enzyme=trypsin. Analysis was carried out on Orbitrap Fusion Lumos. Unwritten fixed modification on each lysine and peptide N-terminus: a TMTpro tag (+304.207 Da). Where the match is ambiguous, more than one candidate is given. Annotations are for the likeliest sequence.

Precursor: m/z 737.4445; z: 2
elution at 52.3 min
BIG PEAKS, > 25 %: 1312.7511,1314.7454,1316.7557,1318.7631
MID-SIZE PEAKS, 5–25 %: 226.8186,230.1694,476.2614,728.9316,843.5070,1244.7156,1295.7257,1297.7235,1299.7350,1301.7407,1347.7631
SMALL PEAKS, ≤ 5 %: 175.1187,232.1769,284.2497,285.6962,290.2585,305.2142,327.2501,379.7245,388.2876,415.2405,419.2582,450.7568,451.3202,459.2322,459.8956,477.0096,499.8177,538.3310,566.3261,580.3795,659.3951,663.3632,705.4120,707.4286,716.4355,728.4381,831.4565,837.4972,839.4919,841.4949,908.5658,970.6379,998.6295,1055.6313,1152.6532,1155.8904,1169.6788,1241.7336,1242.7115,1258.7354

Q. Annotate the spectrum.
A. 175.1187: y1 +R | 476.2614: y4 +PGF | 908.5658: y5 +K | 1055.6313: y6 +F | 419.2582: b1 +N | 566.3261: b2 +F | 998.6295: b3 +K | 459.2322: y4-NH3 | 538.3310: a2 | 970.6379: a3 | 728.4381: p-H2O++ | 728.9316: p-NH3++ | 305.2142: cleaved tag

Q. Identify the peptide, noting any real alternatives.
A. NFKPGFR [0.90]

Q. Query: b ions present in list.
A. b1, b2 and b3.

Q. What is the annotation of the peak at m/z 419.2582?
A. Peak at m/z 419.2582, assigned b1: the first residue (N), charge 1+.